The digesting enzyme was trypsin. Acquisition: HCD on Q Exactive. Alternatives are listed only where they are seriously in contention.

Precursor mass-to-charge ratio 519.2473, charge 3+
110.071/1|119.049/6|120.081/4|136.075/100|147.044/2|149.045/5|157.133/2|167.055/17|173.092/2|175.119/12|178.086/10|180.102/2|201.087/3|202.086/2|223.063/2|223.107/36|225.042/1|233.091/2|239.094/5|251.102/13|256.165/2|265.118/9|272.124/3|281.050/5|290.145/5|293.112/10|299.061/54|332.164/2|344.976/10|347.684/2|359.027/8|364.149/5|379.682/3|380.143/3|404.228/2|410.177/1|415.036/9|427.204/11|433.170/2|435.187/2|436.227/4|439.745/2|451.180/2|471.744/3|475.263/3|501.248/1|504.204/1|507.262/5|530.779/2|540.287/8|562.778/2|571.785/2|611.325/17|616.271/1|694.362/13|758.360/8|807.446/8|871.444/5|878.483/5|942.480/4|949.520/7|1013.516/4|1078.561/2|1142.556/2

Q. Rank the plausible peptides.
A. YSYEAALM[Oxidation]ALHDR
Certainty: 0.99

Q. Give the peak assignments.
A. 175.119: y1, 290.145: y2, 427.204: y3, 540.287: y4, 611.325: y5, 758.360: y6, 379.682: y6²⁺, 871.444: y7, 436.227: y7²⁺, 942.480: y8, 471.744: y8²⁺, 1013.516: y9, 507.262: y9²⁺, 1142.556: y10, 571.785: y10²⁺, 251.102: b2, 410.177: y3-NH3, 694.362: y6-CH4SO, 347.684: y6-CH4SO²⁺, 807.446: y7-CH4SO, 404.228: y7-CH4SO²⁺, 878.483: y8-CH4SO, 439.745: y8-CH4SO²⁺, 949.520: y9-CH4SO, 475.263: y9-CH4SO²⁺, 1078.561: y10-CH4SO, 562.778: y10-H2O²⁺, 233.091: b2-H2O, 223.107: a2, 173.092: internal-EA-CO, 201.087: internal-EA, 256.165: internal-AAL, 265.118: internal-YE-CO, 272.124: internal-EAA, 293.112: internal-YE, 332.164: internal-ALM[Oxidation], 364.149: internal-YEA, 380.143: internal-SYE, 435.187: internal-YEAA, 451.180: internal-SYEA, 110.071: Imm-H, 136.075: Imm-Y

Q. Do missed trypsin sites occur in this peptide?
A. It has none.

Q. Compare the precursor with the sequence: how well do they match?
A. Referenced to the computed m/z of 519.2452, the error is +4.1 ppm.

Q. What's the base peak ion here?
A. At m/z 136.075 the ion is Imm-Y, which denotes the immonium ion of tyrosine.

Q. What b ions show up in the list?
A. b2.